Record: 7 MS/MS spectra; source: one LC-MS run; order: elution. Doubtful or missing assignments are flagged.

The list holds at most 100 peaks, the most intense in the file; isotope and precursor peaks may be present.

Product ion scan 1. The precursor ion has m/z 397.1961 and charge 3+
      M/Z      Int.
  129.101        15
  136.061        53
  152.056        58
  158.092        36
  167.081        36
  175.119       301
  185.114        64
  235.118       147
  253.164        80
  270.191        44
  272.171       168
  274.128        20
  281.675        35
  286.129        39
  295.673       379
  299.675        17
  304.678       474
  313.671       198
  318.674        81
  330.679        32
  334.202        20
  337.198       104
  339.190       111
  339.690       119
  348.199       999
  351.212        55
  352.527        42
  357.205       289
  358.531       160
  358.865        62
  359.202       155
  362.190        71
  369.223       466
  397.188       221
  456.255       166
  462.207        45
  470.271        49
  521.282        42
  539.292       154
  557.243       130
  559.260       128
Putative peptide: LRAES(ph)PSPPR
Assignment confidence: 0.98
Precursor error: +1.0 ppm | Explained intensity: 30% | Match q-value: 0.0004
Explained peaks:
ion	m/z
y1-NH3	158.092
y1	175.119
y3^2	185.114
b2-NH3	253.164
b2	270.191
y2	272.171
b6-H3PO4^2	318.674
y3-H2O	351.212
b7-H3PO4^2	362.190
y3	369.223
y4	456.255
b4	470.271
b5-H3PO4	539.292

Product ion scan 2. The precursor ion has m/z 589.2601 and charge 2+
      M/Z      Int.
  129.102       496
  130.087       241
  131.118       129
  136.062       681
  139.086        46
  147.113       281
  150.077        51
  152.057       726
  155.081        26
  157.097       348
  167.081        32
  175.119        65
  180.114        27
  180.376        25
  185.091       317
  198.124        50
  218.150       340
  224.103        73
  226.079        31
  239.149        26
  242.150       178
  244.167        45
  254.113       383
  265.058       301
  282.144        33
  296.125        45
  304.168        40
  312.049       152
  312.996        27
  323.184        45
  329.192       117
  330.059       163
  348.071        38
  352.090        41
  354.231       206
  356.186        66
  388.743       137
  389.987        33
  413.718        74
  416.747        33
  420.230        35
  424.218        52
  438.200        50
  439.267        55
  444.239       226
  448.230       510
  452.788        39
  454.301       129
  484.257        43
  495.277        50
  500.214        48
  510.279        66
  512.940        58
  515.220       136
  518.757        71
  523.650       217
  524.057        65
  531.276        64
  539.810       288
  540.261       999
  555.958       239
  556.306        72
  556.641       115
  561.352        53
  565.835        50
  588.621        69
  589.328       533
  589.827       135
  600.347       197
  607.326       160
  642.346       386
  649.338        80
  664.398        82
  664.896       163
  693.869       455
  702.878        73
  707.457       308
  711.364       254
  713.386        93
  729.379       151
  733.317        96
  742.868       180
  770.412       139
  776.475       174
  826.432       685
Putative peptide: SPS(ph)PSPTPEAK
Assignment confidence: 0.95
Precursor error: -0.6 ppm | Explained intensity: 34% | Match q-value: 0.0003
Explained peaks:
ion	m/z
y1-H2O	129.102
y1-NH3	130.087
y1	147.113
a2	157.097
b2-H2O	167.081
b2	185.091
y2	218.150
b3-H3PO4	254.113
int PSP	282.144
b3	352.090
y7-H2O^2	356.186
y8^2	413.718
b5-H3PO4	438.200
y4	444.239
y9-H3PO4^2	448.230
y6	642.346
y7-H2O	711.364
y7	729.379
y8	826.432

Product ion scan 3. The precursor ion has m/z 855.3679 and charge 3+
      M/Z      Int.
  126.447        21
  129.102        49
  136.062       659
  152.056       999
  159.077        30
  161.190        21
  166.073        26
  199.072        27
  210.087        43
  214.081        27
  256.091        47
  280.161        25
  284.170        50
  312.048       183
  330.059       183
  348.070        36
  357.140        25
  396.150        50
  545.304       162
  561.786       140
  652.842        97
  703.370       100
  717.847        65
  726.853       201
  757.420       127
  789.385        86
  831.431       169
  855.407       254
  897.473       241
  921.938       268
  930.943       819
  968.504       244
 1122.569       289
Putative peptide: SSGSEGTPADTGDLS(ph)PGHGASAPSVSR
Assignment confidence: 0.90
Precursor error: -0.2 ppm | Explained intensity: 37%
Explained peaks:
ion	m/z
b3-H2O	214.081
y5	545.304
y12^2	561.786
y14-H3PO4^2	652.842
y7	703.370
y17-H3PO4^2	789.385
y9	831.431
y20-H3PO4^2	930.943
y10	968.504
y12	1122.569

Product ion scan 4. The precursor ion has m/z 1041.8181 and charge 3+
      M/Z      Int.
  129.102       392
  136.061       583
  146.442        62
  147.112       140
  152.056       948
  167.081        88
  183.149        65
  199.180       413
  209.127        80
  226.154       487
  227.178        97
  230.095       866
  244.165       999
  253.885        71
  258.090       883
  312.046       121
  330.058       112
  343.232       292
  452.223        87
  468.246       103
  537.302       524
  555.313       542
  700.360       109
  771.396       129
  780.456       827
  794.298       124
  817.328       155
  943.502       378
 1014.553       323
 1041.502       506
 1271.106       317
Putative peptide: ILPC(cam)PTSEDTADLAGC(cam)S(ph)LQAYPKPDVPK
Assignment confidence: 0.80
Explained peaks:
ion	m/z
y1-H2O	129.102
y1	147.112
a2	199.180
y2-H2O	226.154
b2	227.178
int PC(cam)-CO	230.095
y2	244.165
int PC(cam)	258.090
y3	343.232
y5-H2O	537.302
y5	555.313
y14-H3PO4^2	771.396
y7	780.456
y8	943.502
y9	1014.553

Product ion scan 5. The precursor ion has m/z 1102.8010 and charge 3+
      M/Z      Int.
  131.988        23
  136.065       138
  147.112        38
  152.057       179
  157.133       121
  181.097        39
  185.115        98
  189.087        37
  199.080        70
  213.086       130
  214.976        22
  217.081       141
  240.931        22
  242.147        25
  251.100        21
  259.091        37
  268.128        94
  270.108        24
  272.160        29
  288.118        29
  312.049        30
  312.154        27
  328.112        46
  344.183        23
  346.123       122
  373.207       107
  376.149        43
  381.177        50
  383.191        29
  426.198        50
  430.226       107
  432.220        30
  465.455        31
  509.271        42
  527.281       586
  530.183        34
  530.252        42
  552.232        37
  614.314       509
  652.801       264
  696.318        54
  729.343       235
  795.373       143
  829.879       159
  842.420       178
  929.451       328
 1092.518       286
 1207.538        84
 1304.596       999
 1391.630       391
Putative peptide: ALSEEM(ox)ADTLEEGSAS(ph)PTSPDYSLDSPGPEK
Assignment confidence: 0.95
Precursor error: +3.6 ppm | Explained intensity: 85%
Explained peaks:
ion	m/z
y1	147.112
a2	157.133
int TS	189.087
int PD	213.086
int SE	217.081
int YS	251.100
int EE	259.091
int ADT-H2O	270.108
b3	272.160
int ADT	288.118
int SEE-H2O	328.112
int TLE	344.183
int SEE	346.123
y3	373.207
int PDY	376.149
int PGPE	381.177
b4-H2O	383.191
y4	430.226
y5-H2O	509.271
y5	527.281
b5	530.252
y6	614.314
y12^2	652.801
y13^2	696.318
y7	729.343
y15^2	795.373
y16-H3PO4^2	829.879
y8	842.420
y9	929.451
y10	1092.518
y11	1207.538
y12	1304.596
y13	1391.630

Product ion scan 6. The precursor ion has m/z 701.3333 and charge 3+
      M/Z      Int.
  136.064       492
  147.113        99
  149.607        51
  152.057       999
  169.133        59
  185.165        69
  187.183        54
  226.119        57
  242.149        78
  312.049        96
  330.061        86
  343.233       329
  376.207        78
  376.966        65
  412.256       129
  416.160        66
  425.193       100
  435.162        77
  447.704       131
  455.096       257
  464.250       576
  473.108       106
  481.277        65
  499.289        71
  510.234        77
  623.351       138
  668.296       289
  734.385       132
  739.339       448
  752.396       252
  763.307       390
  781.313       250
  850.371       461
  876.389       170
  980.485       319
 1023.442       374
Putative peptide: QMGYTEAIEVIQAASS(ph)PVK
Assignment confidence: 0.98
Precursor error: -1.0 ppm | Explained intensity: 48% | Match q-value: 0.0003
Explained peaks:
ion	m/z
y1	147.113
int IQ	242.149
y3	343.233
y4-H3PO4	412.256
y8-H2O^2	425.193
y5-H3PO4	499.289
y4	510.234
y6	668.296
y7	739.339
b7-H2O	763.307
b7	781.313
y8-NH3	850.371
b8-H2O	876.389
y9	980.485
b9	1023.442

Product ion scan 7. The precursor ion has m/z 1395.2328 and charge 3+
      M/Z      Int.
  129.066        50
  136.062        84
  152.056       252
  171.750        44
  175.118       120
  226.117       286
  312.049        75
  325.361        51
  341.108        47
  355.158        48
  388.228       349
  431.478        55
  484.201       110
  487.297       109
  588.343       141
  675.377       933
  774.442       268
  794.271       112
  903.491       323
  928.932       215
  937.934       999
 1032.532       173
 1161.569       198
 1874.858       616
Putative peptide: ENDSS(ph)EEVDVFQGSS(ph)PVDDIPQEETEEEEVSTVNVR
Assignment confidence: 0.30
Not ruled out: ENDS(ph)SEEVDVFQGSS(ph)PVDDIPQEETEEEEVSTVNVR, 0.25; ENDSSEEVDVFQGS(ph)S(ph)PVDDIPQEETEEEEVSTVNVR, 0.15; ENDSS(ph)EEVDVFQGS(ph)SPVDDIPQEETEEEEVSTVNVR, 0.05
Too few site-determining ions to place the modification firmly.
Explained peaks, taking the likeliest candidate:
ion	m/z
y1	175.118
int PQ	226.117
b3-H2O	341.108
int PQE	355.158
y3	388.228
int PQEE	484.201
y4	487.297
y5	588.343
y6	675.377
y7	774.442
y8	903.491
y16-H2O^2	928.932
y16^2	937.934
y9	1032.532
y10	1161.569
y16	1874.858

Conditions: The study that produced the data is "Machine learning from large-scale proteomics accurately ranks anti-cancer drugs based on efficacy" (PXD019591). The sample was prepared from Homo sapiens. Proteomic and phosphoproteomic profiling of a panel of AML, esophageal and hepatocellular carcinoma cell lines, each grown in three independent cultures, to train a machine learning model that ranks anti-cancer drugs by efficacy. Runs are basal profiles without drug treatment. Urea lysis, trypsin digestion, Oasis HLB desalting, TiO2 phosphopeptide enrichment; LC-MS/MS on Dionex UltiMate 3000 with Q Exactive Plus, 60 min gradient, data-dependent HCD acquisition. Sample conditions: material: cancer cell line. For digestion, trypsin was used. The mass spectrometer was Q Exactive Plus.